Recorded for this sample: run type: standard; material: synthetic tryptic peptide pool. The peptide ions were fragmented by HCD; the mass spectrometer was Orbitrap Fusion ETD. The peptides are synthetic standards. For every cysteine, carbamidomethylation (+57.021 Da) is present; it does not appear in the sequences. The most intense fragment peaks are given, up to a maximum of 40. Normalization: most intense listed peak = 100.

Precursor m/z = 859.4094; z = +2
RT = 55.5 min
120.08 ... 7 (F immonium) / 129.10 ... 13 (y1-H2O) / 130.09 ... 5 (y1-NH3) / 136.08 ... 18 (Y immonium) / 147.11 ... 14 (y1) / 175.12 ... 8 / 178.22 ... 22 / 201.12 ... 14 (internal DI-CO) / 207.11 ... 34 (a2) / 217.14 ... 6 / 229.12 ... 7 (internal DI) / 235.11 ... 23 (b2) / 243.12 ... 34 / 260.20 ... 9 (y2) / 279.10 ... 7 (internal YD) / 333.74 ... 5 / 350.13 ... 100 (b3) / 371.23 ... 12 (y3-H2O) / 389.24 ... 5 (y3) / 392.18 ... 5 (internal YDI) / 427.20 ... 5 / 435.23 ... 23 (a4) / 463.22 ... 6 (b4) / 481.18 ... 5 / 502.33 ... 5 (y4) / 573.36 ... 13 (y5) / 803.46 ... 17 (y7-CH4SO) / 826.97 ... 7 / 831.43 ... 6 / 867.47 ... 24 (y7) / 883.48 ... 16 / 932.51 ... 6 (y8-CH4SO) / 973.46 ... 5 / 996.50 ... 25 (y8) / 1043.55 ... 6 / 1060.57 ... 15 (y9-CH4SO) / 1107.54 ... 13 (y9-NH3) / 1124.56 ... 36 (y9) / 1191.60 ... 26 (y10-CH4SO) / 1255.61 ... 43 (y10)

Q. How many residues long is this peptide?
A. Number of residues: 14.

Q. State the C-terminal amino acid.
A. Lysine, K.

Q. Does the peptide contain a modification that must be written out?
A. Yep: oxidation on M9.

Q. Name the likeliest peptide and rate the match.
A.
- AYDIMQEFM[Oxidation]ALELK (prob. 0.99)